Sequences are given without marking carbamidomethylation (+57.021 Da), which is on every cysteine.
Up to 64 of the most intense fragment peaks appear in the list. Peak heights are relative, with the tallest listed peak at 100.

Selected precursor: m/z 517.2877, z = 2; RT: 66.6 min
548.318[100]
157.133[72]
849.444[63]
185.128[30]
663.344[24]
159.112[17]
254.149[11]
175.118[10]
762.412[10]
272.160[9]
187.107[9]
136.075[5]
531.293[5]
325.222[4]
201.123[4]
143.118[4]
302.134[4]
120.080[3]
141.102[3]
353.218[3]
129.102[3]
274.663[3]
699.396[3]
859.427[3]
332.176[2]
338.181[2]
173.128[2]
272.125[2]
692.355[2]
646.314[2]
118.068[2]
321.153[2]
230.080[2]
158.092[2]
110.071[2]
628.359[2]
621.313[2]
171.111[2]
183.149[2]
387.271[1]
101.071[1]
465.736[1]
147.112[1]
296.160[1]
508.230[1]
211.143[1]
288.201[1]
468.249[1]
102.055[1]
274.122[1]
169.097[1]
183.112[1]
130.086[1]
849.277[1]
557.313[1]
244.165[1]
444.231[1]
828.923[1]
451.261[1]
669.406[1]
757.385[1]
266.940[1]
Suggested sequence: ALSVDPLYR
Confidence: 99%
PTMs: none | Precursor error: +0.4 ppm | Intensity explained: 87% | Backbone bonds with an ion: 7 of 8 | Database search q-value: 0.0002 | Observed mass: 1032.561 Da | Order taken from the database: A1-L2
Marked peaks: 136.075 is imm(Y), 157.133 is a2, 158.092 is y1-NH3, 159.112 is int SV-CO, 169.097 is int SV-H2O, 173.128 is int LS-CO, 175.118 is y1, 183.112 is int LS-H2O, 183.149 is int PL-CO, 185.128 is b2, 187.107 is int SV, 201.123 is int LS, 211.143 is int PL, 244.165 is a3, 254.149 is b3-H2O, 272.160 is b3, 274.663 is y4²⁺, 302.134 is int SVD, 321.153 is y2-NH3, 332.176 is y5²⁺, 338.181 is y2, 353.218 is b4-H2O, 451.261 is y3, 468.249 is b5-H2O, 531.293 is y4-NH3, 548.318 is y4, 646.314 is y5-NH3, 663.344 is y5, 762.412 is y6, 849.444 is y7

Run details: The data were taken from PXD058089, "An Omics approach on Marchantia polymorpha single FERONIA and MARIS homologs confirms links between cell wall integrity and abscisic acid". Taxonomy: Marchantia polymorpha. Recorded for this sample: run type: fraction series; material: thallus with rhizoids; pooled conditions: Tak-1, Tak-2, Mpfer-1, Mpmri-1; extract: strong cation exchange fractionation; fraction: SCX fraction 7. Proteolysis was carried out with trypsin. Data were collected with HCD fragmentation on Q Exactive Plus.